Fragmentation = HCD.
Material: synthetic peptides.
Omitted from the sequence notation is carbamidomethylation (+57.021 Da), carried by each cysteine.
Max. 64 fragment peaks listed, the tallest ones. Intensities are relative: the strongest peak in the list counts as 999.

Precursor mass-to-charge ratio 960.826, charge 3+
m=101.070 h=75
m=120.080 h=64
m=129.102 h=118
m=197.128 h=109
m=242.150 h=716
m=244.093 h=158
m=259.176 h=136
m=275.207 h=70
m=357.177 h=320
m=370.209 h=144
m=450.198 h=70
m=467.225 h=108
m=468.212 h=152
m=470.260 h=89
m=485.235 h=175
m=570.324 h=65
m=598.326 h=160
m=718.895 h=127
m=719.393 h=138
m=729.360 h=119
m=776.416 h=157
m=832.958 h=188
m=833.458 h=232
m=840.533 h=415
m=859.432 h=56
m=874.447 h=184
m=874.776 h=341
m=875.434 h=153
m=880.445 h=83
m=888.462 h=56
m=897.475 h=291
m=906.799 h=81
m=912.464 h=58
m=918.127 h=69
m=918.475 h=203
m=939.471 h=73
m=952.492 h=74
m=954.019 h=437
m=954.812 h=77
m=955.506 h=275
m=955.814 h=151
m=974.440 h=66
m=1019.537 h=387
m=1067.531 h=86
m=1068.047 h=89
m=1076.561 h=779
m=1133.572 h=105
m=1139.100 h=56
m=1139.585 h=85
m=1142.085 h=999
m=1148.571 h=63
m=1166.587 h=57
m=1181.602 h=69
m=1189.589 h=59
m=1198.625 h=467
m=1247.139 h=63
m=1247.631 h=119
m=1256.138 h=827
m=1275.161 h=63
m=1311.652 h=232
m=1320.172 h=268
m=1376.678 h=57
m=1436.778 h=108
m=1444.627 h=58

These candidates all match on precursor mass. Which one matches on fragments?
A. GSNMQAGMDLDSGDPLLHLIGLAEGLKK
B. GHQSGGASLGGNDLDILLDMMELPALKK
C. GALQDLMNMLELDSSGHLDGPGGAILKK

C
Matching b and y ions: 1 for A, 1 for B and 20 for C.

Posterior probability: 0.99
Assigned peaks:
101.07 → a2
129.10 → y1-18
242.15 → b3
244.09 → internal-QD
275.21 → y2
357.18 → internal-LQD
370.21 → b4
467.23 → b5-18
468.21 → b5-17
470.26 → internal-LQDL
485.24 → b5
570.32 → a6
598.33 → b6
718.90 → y15(2+)
719.39 → y15(2+) M+1
729.36 → b7
776.42 → y16(2+)
832.96 → y17(2+)
833.46 → y17(2+) M+1
840.53 → y9
880.45 → y25(3+)
888.46 → y18-18(2+)
897.48 → y18(2+)
954.02 → y19(2+)
954.81 → prec-18(3+)
974.44 → b9
1019.54 → y20(2+)
1068.05 → y21-17(2+)
1076.56 → y21(2+)
1133.57 → y22-17(2+)
1142.09 → y22(2+)
1198.63 → y23(2+)
1247.14 → y24-18(2+)
1247.63 → y24-17(2+)
1256.14 → y24(2+)
1311.65 → b12-18
1320.17 → y25(2+)
1436.78 → y15